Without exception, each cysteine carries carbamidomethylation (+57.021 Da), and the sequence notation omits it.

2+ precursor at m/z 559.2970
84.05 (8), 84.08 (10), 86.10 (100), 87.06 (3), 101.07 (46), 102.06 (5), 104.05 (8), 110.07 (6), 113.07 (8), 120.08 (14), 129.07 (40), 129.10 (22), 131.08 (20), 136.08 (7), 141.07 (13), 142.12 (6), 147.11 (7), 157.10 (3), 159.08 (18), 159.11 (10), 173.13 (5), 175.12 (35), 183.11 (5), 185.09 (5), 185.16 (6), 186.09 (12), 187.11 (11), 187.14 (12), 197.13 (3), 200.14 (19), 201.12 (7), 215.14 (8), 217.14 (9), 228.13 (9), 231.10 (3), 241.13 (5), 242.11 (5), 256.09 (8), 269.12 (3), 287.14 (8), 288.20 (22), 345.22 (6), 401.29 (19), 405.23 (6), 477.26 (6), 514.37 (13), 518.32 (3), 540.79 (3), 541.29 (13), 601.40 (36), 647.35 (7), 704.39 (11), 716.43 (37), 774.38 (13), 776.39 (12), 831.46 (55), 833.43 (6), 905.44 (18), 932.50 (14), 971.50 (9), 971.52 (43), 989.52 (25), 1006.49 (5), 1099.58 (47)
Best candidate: GAGTDDSLLIR
Certainty: confident, 99%
Lower-ranked matches: none
PTMs: none; Chemical formula: C46H80N14O18; Calculated monoisotopic mass: 1116.5775 Da; Precursor error: +1.7 ppm; Explained intensity: 60%; Cleavages seen: 9 of 10; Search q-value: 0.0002; Species: Nematostella vectensis; Measured neutral mass: 1116.579 Da
Annotated peaks:
84.05 8 ?
84.08 10 ?
86.10 100 imm(L/I)
87.06 3 ?
101.07 46 a2
102.06 5 ?
104.05 8 ?
110.07 6 ?
113.07 8 ?
120.08 14 ?
129.07 40 b2
129.10 22 ?
131.08 20 internal GT-CO
136.08 7 ?
141.07 13 internal GT-H2O
142.12 6 ?
147.11 7 ?
157.10 3 ?
159.08 18 internal GT
159.11 10 ?
173.13 5 internal SL-CO
175.12 35 y1
183.11 5 internal SL-H2O
185.09 5 ?
185.16 6 ?
186.09 12 b3
187.11 11 ?
187.14 12 ?
197.13 3 ?
200.14 19 ?
201.12 7 internal SL
215.14 8 ?
217.14 9 ?
228.13 9 ?
231.10 3 ?
241.13 5 ?
242.11 5 ?
256.09 8 ?
269.12 3 b4-H2O
287.14 8 b4
288.20 22 y2
345.22 6 ?
401.29 19 y3
405.23 6 ?
477.26 6 ?
514.37 13 y4
518.32 3 ?
540.79 3 ?
541.29 13 ?
601.40 36 y5
647.35 7 ?
704.39 11 ?
716.43 37 y6
774.38 13 ?
776.39 12 ?
831.46 55 y7
833.43 6 ?
905.44 18 ?
932.50 14 y8
971.50 9 ?
971.52 43 y9-H2O
989.52 25 y9
1006.49 5 ?
1099.58 47 ?

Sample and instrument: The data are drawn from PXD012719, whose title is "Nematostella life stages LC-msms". Organism: Nematostella vectensis. The proteins had been digested by trypsin. The instrument was Q Exactive. These are deconvoluted peaks, so an ion of higher charge, the precursor included, can appear at its 1+ m/z.